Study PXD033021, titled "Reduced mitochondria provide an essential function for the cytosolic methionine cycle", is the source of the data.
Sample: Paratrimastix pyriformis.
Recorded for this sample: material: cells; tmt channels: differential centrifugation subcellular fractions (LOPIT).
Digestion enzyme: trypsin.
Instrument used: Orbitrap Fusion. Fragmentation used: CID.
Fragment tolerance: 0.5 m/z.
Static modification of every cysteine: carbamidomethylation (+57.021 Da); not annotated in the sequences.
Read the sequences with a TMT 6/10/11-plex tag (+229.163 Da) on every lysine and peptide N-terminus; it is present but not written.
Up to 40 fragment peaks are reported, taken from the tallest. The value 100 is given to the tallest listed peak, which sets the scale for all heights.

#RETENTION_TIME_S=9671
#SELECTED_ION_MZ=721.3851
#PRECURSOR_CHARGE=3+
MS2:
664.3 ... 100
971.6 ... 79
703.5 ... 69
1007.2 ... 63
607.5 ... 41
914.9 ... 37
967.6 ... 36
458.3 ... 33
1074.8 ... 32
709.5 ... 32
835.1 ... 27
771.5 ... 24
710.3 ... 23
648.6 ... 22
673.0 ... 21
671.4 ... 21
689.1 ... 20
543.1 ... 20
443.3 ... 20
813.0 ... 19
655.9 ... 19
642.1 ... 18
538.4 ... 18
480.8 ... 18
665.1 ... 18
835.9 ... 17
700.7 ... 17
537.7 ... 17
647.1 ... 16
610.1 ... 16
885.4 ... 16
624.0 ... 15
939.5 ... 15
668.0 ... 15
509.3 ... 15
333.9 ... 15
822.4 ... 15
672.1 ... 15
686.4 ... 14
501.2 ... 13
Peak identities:
333.9 → y3 +LAM
664.3 → b12++
771.5 → b14++ +LT
822.4 → b15++ +T
914.9 → b17++ +DA
971.6 → b18++ +L
1007.2 → b19++ +A
813.0 → b15-H2O++
Top candidate: MTIVTNAGGPGVLTTDALAM [tentative]
Observed mass: 2161.133 Da